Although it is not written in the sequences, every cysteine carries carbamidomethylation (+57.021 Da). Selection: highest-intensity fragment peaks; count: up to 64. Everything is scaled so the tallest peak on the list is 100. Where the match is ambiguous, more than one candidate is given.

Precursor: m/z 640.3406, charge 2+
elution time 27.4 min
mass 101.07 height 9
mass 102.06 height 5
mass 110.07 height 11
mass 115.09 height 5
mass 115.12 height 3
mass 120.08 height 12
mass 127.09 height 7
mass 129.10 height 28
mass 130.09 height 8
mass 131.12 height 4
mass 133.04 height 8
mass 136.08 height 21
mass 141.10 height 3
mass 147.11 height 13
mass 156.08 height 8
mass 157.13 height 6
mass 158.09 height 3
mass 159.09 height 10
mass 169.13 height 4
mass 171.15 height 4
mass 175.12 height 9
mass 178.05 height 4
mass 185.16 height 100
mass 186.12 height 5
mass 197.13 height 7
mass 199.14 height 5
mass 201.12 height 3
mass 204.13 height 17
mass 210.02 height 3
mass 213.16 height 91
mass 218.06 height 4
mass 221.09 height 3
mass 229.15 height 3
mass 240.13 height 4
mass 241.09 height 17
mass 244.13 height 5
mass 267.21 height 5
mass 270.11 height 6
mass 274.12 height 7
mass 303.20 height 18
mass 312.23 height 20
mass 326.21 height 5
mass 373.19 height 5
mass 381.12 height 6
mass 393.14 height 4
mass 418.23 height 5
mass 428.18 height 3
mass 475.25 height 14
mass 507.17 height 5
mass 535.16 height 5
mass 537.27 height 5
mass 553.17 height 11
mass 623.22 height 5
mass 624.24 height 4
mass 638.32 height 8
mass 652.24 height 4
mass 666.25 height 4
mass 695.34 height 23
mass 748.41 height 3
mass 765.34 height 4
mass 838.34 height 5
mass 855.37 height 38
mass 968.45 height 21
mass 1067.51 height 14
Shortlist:
1) IVVICGYGDVGK [99%]
Modifications: only the fixed ones
Monoisotopic mass: 1278.6642 Da
Precursor error: +1.9 ppm
Intensity explained: 70%
Bonds covered: 10 of 11
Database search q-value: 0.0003
Protein: Adenosylhomocysteinase (PFE1050w, P50250)
Residues: 259-270
Organism: Plasmodium falciparum
Interpreted peaks:
147.11  y1
204.13  y2
303.20  y3
418.23  y4
475.25  y5
638.32  y6
695.34  y7
855.37  y8
428.18  y8(2+)
968.45  y9
1067.51  y10
213.16  b2
312.23  b3
129.10  y1-H2O
130.09  y1-NH3
186.12  y2-H2O
838.34  y8-NH3
185.16  a2
171.15  internal VV-CO
199.14  internal VV
218.06  internal CG
221.09  internal GY
274.12  internal IC
373.19  internal VIC
381.12  internal CGY
393.14  internal GYGD
133.04  immonium C(cam)
136.08  immonium Y

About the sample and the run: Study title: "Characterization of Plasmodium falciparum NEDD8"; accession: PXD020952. This one is from Plasmodium falciparum D10. Sample details: strain: D10; material: asexual erythrocytic stage parasites (saponin-isolated); treatment: anti-HA immunoprecipitation; medium: RPMI1640-albumax in human erythrocytes; time: asynchronous culture; extract: anti-HA immunoprecipitate, in-gel trypsin digest. Digestion protease: trypsin. The instrument in this experiment was Q Exactive HF; ions were fragmented by HCD.